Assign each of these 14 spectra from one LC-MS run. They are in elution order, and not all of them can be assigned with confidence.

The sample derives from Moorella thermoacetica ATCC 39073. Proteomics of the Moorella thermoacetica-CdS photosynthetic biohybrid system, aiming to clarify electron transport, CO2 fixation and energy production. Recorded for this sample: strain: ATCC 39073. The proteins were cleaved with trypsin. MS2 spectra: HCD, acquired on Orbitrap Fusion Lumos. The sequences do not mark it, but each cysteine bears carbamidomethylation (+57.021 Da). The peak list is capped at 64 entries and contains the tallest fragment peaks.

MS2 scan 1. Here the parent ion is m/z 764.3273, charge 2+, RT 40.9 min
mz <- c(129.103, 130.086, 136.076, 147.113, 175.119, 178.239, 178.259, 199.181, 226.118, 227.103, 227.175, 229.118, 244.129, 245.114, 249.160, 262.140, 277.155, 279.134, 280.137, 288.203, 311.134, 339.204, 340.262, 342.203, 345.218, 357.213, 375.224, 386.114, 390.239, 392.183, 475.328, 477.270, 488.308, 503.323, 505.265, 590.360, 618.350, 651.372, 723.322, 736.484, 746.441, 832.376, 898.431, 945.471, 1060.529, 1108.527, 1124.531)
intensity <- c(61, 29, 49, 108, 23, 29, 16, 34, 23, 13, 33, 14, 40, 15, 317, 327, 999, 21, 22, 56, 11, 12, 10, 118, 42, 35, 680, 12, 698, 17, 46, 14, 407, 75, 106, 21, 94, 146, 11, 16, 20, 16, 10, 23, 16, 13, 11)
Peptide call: QCDPEYVDM[Oxidation]LNK - 0.90
Peak labels: 147.113 = y1, 129.103 = y1-H2O, 136.076 = imm Y, 244.129 = y2-NH3, 357.213 = y3-NH3, 130.086 = y1-NH3, 1060.529 = y9-CH4SO, 386.114 = b3-H2O, 1124.531 = y9, 898.431 = y7

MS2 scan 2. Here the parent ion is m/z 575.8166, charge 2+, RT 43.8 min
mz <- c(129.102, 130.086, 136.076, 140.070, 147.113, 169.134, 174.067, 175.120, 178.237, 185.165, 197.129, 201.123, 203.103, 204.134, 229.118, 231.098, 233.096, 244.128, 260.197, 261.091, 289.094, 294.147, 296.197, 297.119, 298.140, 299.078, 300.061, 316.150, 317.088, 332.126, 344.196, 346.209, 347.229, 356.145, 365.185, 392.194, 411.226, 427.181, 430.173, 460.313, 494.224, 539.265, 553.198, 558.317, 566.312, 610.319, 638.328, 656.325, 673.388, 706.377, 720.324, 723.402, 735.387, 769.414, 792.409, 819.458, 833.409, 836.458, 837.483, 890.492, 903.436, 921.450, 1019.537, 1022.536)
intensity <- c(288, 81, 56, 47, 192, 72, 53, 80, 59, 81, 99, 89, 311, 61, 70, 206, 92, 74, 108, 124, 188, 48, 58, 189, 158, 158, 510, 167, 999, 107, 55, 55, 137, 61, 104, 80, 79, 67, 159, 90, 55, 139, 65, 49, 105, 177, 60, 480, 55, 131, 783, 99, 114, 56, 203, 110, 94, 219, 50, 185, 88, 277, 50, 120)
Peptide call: KWYVIDAAGK - 0.90
Peak labels: 129.102 = y1-H2O, 836.458 = y8, 147.113 = y1, 1022.536 = y9, 130.086 = y1-NH3, 204.134 = y2, 136.076 = imm Y, 673.388 = y7, 346.209 = y4
Likely co-fragmented peptide: TEEGPVFNMK [z=2] - 231.098 = b2, 392.194 = y3, 539.265 = y4, 735.387 = y6, 792.409 = y7, 921.450 = y8

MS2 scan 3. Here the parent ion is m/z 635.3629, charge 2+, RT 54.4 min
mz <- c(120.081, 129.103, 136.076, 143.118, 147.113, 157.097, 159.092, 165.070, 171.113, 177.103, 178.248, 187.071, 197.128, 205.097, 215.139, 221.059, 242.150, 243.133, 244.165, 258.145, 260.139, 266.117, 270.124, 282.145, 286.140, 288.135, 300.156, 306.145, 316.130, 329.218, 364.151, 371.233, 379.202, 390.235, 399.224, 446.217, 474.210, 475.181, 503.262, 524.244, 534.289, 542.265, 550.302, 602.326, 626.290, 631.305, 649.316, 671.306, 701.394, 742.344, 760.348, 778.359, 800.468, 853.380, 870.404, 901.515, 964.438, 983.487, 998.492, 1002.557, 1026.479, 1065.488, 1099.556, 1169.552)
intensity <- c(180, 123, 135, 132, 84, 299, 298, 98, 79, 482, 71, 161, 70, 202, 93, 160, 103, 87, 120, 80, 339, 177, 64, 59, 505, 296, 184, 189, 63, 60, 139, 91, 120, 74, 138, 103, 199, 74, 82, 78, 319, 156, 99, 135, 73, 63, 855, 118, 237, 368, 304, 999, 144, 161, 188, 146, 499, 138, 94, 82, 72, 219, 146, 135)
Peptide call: GLPTTVVVAAADR - 0.90
Peak labels: 701.394 = y7, 901.515 = y9, 800.468 = y8, 602.326 = y6, 143.118 = a2, 550.302 = y11 2+, 503.262 = y5, 1002.557 = y10, 171.113 = b2

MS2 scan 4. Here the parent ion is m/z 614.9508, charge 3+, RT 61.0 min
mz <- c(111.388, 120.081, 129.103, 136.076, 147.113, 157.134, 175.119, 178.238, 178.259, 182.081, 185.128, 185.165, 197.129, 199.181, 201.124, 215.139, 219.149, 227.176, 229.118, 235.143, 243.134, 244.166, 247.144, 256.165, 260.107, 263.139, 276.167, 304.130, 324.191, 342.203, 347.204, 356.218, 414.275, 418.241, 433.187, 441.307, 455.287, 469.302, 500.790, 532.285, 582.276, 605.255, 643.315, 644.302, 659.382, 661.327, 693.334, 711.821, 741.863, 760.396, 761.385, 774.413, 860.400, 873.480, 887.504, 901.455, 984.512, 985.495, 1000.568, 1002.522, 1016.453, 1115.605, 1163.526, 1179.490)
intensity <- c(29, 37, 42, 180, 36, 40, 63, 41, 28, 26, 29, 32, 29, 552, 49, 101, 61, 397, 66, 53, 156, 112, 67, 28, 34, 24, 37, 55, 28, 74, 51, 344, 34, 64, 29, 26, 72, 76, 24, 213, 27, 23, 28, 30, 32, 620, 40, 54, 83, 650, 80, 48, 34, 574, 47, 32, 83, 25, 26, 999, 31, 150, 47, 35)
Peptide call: GTYVMQFDHYEEVPK - 0.90
Peak labels: 136.076 = imm Y, 244.166 = y2, 304.130 = b3-H2O, 711.821 = y11 2+, 1163.526 = y9, 129.103 = y1-H2O, 120.081 = imm F, 147.113 = y1, 901.455 = y7, 1016.453 = y8, 582.276 = y9 2+
Likely co-fragmented peptide: ILELVENAATR [z=2] - 175.119 = y1, 227.176 = b2, 276.167 = y2, 347.204 = y3, 356.218 = b3, 418.241 = y4, 469.302 = b4, 532.285 = y5, 661.327 = y6, 760.396 = y7, 873.480 = y8, 1002.522 = y9, 1115.605 = y10

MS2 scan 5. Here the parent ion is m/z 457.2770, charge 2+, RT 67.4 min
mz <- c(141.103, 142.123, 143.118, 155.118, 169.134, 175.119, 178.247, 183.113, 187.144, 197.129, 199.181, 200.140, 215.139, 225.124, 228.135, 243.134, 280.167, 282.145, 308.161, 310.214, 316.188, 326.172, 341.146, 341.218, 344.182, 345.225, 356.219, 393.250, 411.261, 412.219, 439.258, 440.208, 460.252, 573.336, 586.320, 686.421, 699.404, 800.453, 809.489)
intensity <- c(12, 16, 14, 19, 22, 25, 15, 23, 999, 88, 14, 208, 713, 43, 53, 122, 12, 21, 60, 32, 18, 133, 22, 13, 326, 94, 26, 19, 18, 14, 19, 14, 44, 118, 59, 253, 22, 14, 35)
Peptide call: NIILDLGR - 0.98
Peak labels: 686.421 = y6, 200.140 = a2, 573.336 = y5, 345.225 = y3, 228.135 = b2, 460.252 = y4, 175.119 = y1, 341.218 = b3

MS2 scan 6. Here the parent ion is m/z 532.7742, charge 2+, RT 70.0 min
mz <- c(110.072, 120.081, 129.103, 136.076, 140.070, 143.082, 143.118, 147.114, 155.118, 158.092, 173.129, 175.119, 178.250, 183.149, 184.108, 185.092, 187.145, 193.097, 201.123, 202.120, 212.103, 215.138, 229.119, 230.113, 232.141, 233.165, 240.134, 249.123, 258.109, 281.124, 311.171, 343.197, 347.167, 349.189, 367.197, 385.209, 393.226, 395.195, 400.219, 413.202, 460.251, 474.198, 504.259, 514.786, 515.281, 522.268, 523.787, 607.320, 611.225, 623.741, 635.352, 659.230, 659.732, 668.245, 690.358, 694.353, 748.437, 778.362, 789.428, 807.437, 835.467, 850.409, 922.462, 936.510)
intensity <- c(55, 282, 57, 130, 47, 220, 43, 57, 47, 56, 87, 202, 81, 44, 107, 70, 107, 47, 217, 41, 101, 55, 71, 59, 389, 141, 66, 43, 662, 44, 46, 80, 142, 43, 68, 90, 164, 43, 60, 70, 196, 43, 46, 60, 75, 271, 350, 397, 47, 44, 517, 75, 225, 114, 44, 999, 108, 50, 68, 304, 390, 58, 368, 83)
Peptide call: AGELYQQQK - 0.80
Peak labels: 694.353 = y5, 258.109 = b3, 807.437 = y6, 136.076 = imm Y, 230.113 = a3, 129.103 = y1-H2O, 147.114 = y1
Likely co-fragmented peptide: QTSILEAFR [z=2] - 175.119 = y1, 393.226 = y3, 522.268 = y4, 635.352 = y5, 748.437 = y6, 835.467 = y7, 936.510 = y8

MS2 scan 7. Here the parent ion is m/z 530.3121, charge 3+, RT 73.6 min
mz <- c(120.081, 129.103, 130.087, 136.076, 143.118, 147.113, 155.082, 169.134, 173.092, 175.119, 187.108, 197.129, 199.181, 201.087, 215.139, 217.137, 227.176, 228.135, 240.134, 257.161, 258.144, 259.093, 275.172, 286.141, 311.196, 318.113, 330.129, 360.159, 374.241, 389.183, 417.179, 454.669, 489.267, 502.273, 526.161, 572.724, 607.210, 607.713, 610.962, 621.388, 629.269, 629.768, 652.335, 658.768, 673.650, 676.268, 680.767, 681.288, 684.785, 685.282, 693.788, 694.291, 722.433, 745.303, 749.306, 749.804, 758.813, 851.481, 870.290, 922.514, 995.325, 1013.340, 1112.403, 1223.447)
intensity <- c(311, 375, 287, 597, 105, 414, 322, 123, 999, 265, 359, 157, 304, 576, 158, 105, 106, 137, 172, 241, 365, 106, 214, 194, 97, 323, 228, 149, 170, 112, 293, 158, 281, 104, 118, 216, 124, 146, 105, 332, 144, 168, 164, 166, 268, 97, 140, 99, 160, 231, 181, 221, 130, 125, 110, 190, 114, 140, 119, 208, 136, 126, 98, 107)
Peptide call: AAVQALLAETPVLHR - 0.90
Peak labels: 621.388 = y5, 175.119 = y1, 922.514 = y8, 851.481 = y7, 722.433 = y6, 311.196 = y5 2+

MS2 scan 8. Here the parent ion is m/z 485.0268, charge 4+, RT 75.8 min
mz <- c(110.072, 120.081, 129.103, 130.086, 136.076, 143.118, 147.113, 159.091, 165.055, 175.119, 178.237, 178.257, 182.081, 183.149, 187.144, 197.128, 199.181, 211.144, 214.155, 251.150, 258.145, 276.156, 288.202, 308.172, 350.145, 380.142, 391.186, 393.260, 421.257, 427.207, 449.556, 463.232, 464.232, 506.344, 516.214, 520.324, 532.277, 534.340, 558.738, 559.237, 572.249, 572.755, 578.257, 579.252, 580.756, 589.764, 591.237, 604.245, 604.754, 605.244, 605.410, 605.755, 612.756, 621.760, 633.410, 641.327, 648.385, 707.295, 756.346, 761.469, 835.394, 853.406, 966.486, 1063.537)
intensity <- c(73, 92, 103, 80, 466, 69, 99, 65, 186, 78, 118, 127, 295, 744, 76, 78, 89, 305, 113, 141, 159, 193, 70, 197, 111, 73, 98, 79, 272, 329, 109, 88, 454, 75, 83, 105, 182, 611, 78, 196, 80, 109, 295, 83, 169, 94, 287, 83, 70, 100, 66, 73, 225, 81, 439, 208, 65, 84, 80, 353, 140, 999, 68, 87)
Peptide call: IHGILVQLPLPDHIDEK - 0.99
Peak labels: 853.406 = y7, 183.149 = int LP-CO, 534.340 = b5, 633.410 = b6, 761.469 = b7, 427.207 = y7 2+, 211.144 = int LP, 578.257 = int PDHID, 421.257 = b4, 641.327 = y5, 308.172 = b3, 276.156 = y2, 532.277 = y9 2+, 258.145 = y2-H2O, 251.150 = b2, 835.394 = y7-H2O, 350.145 = int PDH, 129.103 = y1-H2O, 147.113 = y1, 391.186 = y3, 463.232 = int LPDH, 1063.537 = y9, 130.086 = y1-NH3, 393.260 = a4, 506.344 = a5, 110.072 = imm H, 966.486 = y8, 605.410 = a6

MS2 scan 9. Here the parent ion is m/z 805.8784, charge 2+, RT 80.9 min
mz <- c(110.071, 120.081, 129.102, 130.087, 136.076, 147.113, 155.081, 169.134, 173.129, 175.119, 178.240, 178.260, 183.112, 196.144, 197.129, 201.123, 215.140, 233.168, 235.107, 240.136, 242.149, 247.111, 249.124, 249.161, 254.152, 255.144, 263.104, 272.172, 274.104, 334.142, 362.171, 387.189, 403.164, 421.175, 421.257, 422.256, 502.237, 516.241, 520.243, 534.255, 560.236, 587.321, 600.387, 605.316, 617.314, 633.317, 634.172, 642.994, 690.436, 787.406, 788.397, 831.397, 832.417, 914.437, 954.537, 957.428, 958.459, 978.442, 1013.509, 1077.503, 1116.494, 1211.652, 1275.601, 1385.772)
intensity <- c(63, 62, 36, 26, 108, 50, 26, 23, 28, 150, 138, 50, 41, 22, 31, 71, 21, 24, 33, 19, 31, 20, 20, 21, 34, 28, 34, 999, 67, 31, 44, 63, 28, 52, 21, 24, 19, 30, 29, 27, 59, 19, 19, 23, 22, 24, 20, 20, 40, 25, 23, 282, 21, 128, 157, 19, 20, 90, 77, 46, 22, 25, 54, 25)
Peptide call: LSADFVM[Oxidation]PEAFDPR - 0.99
Peak labels: 272.172 = y2, 831.397 = y7, 175.119 = y1, 914.437 = y8-CH4SO, 978.442 = y8, 1013.509 = y9-CH4SO, 201.123 = b2, 274.104 = int SAD, 387.189 = b4, 120.081 = imm F, 560.236 = int PEAFD, 1275.601 = y11-CH4SO, 421.175 = int SADF, 1077.503 = b10, 362.171 = int DFV, 183.112 = b2-H2O, 254.152 = b3-H2O, 263.104 = int DF, 235.107 = int DF-CO, 334.142 = int ADF, 516.241 = b5-H2O, 173.129 = a2, 255.144 = y2-NH3, 534.255 = b5, 633.317 = b6, 605.316 = y5, 247.111 = int VM[Oxidation]

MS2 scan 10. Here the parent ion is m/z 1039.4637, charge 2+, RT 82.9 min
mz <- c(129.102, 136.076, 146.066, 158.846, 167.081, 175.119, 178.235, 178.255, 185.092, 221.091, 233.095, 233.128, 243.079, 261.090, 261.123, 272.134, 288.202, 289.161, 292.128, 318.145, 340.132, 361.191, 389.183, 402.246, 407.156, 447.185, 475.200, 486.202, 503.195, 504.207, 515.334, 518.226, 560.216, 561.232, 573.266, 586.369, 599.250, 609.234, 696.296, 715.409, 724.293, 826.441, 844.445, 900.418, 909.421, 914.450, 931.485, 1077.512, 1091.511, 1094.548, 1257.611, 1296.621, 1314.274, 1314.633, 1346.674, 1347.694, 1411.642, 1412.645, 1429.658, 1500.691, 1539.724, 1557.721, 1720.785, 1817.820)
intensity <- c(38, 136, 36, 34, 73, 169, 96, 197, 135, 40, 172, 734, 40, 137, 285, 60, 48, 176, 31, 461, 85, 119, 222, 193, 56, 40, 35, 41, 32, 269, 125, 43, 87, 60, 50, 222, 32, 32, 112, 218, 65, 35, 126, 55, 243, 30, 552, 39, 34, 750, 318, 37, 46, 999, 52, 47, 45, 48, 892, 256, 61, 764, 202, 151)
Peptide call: EMPYGADGYYSEEALINR - 0.99
Peak labels: 1314.633 = y11, 1429.658 = y12, 1557.721 = y14, 1094.548 = y9, 233.128 = int PY-CO, 931.485 = y8, 318.145 = int PYG, 1257.611 = y10, 261.123 = int PY, 504.207 = int PYGAD, 1500.691 = y13, 909.421 = y16 2+, 586.369 = y5, 389.183 = int PYGA, 715.409 = y6, 1720.785 = y15, 402.246 = y3, 289.161 = y2, 233.095 = a2, 175.119 = y1, 1817.820 = y16, 261.090 = b2, 136.076 = imm Y, 844.445 = y7, 515.334 = y4, 560.216 = b5-H2O, 340.132 = b3-H2O, 1539.724 = y14-H2O, 272.134 = y2-NH3, 561.232 = int PYGADG, 407.156 = int YGAD, 900.418 = y16-H2O 2+, 1412.645 = y12-NH3, 1411.642 = y12-H2O, 221.091 = int YG, 243.079 = b2-H2O, 1077.512 = y9-NH3, 1296.621 = y11-H2O, 826.441 = y7-H2O, 503.195 = b4-H2O, 292.128 = int YGA, 914.450 = y8-NH3

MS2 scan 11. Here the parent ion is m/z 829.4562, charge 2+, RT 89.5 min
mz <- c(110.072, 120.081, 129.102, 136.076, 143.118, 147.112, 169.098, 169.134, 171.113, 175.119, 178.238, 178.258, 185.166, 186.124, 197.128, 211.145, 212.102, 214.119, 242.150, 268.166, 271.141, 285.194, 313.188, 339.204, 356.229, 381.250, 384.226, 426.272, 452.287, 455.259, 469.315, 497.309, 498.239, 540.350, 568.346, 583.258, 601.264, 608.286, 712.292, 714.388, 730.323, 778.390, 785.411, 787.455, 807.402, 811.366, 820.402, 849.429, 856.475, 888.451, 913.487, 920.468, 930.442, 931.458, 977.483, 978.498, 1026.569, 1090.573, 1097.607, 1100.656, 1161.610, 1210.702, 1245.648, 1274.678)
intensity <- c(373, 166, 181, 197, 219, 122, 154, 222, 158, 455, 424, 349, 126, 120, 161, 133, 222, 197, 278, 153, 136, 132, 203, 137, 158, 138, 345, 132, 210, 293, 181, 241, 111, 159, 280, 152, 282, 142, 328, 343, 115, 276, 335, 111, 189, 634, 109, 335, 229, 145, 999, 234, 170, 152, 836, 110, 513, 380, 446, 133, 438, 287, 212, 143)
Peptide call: GLAAALALGAAGIQM[Oxidation]GTR - 0.99
Peak labels: 913.487 = y10-CH4SO, 977.483 = y10, 1026.569 = y11-CH4SO, 175.119 = y1, 1097.607 = y12-CH4SO, 1161.610 = y12, 1090.573 = y11, 384.226 = b5, 714.388 = y7-CH4SO, 849.429 = y8, 1210.702 = y13-CH4SO, 568.346 = b7, 242.150 = b3, 778.390 = y7, 497.309 = b6, 920.468 = y9, 143.118 = a2, 313.188 = b4, 214.119 = int AAA, 469.315 = a6, 540.350 = a7, 356.229 = a5, 171.113 = b2, 1274.678 = y13, 608.286 = y5, 285.194 = a4

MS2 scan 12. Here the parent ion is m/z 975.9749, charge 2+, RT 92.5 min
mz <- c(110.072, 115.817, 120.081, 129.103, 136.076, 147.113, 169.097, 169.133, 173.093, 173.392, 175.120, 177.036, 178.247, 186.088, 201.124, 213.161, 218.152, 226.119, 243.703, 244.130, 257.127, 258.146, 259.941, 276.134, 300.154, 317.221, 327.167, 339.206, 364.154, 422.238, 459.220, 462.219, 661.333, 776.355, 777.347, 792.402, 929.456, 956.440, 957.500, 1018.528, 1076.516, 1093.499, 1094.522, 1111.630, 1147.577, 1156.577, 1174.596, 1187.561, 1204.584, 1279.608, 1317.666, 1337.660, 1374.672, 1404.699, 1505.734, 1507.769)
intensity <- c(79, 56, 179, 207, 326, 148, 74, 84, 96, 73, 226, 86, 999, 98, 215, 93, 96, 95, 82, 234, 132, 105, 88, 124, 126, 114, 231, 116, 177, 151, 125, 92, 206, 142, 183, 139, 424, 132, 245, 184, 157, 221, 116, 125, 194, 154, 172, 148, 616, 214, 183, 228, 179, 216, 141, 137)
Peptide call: TAAMATSIGANTFQYFTR - 0.90
Peak labels: 1204.584 = y10, 136.076 = imm Y, 244.130 = b3, 175.120 = y1, 1404.699 = y12, 1317.666 = y11, 120.081 = imm F, 1076.516 = y8, 1187.561 = y10-NH3, 1505.734 = y13, 258.146 = int SIG, 173.093 = b2, 226.119 = b3-H2O

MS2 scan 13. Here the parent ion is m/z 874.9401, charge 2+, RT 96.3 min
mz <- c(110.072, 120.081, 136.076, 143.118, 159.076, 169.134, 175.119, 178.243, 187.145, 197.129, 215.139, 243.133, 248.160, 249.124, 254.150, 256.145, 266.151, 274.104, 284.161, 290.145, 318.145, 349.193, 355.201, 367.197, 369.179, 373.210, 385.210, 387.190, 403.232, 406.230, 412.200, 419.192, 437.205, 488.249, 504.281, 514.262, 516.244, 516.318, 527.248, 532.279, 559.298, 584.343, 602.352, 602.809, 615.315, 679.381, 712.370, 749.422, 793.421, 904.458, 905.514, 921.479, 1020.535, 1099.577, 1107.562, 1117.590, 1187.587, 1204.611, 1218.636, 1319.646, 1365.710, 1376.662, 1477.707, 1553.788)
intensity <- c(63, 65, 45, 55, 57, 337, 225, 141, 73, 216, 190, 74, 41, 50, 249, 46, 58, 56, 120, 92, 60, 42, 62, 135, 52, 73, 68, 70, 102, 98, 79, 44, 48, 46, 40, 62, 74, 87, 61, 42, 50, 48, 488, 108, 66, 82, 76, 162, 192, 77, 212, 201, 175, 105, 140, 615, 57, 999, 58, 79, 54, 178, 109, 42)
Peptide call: GTLTGDPWQNYLLDR - 0.90
Peak labels: 1204.611 = y9, 254.150 = b3-H2O, 175.119 = y1, 197.129 = int TL-H2O, 921.479 = y7, 793.421 = y6, 215.139 = int TL, 1376.662 = y11, 1107.562 = y8, 1477.707 = y12, 602.809 = y9 2+, 403.232 = y3, 290.145 = y2, 516.318 = y4, 679.381 = y5, 412.200 = int PWQ, 1319.646 = y10, 904.458 = y7-NH3, 373.210 = b4, 187.145 = int TL-CO, 387.190 = int LTGD, 355.201 = b4-H2O, 527.248 = b6-H2O, 1187.587 = y9-NH3, 159.076 = b2, 274.104 = int TGD, 136.076 = imm Y, 504.281 = int NYLL

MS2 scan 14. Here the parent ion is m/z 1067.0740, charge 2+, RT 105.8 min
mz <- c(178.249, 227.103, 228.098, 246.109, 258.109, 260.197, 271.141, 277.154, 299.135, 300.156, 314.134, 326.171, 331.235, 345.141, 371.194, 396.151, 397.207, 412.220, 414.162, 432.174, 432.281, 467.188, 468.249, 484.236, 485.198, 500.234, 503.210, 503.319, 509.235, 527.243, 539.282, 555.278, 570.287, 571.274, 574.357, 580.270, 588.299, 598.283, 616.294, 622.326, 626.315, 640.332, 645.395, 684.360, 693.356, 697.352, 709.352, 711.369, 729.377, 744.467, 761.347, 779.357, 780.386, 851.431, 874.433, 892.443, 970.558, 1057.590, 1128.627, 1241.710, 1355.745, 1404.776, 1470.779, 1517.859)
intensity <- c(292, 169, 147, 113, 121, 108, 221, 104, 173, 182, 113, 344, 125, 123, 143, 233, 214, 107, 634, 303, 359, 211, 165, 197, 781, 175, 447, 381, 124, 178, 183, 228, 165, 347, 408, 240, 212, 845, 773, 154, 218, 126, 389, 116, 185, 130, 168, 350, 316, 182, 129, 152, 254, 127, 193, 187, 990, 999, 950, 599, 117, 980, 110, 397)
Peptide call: SGTADALIYLASPEVAAATALK - 0.99
Peak labels: 1057.590 = y11, 970.558 = y10, 1404.776 = y14, 1128.627 = y12, 598.283 = b7-H2O, 485.198 = b6-H2O, 616.294 = b7, 414.162 = b5-H2O, 1241.710 = y13, 503.210 = b6, 574.357 = y6, 1517.859 = y15, 645.395 = y7, 503.319 = y5, 432.281 = y4, 711.369 = b8-H2O, 326.171 = int PEV, 729.377 = b8, 432.174 = b5, 397.207 = int PEVA, 588.299 = a7, 874.433 = b9-H2O, 892.443 = b9, 539.282 = int PEVAAA, 744.467 = y8, 300.156 = int DAL, 299.135 = b4-H2O, 227.103 = int PE, 468.249 = int PEVAA, 228.098 = b3-H2O, 371.194 = int ADAL, 331.235 = y3, 345.141 = int GTAD, 258.109 = int ADA, 246.109 = b3, 314.134 = int SPE, 260.197 = y2, 277.154 = int IY